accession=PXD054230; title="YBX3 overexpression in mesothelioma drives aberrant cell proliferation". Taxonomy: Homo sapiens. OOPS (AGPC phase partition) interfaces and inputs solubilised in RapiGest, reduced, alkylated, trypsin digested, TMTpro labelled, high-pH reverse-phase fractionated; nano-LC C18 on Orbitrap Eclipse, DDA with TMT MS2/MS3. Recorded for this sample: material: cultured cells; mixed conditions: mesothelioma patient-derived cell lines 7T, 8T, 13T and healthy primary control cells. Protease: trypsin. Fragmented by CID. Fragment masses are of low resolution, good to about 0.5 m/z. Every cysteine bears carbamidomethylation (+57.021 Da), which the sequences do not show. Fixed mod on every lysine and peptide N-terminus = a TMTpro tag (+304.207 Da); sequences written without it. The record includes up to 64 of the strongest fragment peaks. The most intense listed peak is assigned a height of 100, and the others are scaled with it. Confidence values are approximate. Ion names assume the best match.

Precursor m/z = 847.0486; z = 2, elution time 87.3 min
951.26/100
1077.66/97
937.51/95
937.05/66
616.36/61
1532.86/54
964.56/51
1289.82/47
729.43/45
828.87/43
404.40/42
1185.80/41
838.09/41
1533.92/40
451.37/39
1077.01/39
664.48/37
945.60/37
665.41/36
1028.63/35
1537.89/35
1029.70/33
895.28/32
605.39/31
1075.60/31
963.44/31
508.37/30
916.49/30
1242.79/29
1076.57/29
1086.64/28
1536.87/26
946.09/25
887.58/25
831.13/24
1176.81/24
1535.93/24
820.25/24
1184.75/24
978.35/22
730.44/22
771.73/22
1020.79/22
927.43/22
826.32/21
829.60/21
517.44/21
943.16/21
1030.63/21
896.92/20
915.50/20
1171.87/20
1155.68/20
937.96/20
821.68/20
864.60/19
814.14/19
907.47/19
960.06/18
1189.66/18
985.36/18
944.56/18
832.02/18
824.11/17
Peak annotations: 451.37 = y1+ +K, 508.37 = y2+ +G, 664.48 = y4+ +GV, 907.47 = y6+ +SR, 964.56 = y7+ +G, 1077.66 = y8+ +L, 1176.81 = y9+ +V, 517.44 = b2+ +LV, 616.36 = b3+ +V, 729.43 = b4+ +L, 1086.64 = b8+, 1185.80 = b9+ +V, 1242.79 = b10+ +G, 838.09 = p-H2O++, 730.44 = b4+ isotope
First choice: LVVLGSRGVGK
ID confidence: confident
Next best: -
PTMs: only the fixed ones
Molecular formula: C64[13C]14H139N17[15N]4O19
Intensity explained: 28%
Bonds covered: 8 of 10
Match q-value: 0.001
Precursor neutral mass: 1692.083 Da
Order not shown by the fragments: L1-V2, S6-R7